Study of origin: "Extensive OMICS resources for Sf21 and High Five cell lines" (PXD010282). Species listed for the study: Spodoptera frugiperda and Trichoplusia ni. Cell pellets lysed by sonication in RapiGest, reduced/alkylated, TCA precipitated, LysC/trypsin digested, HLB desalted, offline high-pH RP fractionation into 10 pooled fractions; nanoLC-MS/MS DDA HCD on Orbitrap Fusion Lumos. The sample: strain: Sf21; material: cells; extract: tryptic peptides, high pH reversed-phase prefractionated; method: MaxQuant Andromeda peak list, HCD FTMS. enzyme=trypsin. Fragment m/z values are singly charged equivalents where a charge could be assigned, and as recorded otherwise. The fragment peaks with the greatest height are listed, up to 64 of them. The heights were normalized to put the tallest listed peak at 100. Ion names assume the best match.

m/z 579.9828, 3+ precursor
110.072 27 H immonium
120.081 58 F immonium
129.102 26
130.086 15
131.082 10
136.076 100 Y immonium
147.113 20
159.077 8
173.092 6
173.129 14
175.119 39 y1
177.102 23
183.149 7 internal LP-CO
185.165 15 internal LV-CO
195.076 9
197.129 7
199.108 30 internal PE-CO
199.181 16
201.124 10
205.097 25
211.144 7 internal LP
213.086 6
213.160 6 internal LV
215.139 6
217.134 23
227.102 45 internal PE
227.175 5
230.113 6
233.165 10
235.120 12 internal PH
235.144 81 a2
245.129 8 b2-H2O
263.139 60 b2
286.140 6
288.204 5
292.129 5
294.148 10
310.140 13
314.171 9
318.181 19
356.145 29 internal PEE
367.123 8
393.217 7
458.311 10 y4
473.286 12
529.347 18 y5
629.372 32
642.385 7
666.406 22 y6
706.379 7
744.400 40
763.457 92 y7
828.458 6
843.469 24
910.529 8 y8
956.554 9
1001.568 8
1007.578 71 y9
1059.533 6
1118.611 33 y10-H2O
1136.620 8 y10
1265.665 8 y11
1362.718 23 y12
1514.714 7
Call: VYLPEEPFPHAALVR (prob. 99%)
Modifications: none
Formula: C83H124N20O21
Calculated monoisotopic mass: 1736.9250 Da
Mass error: +0.9 ppm
Bonds covered: 11 of 14
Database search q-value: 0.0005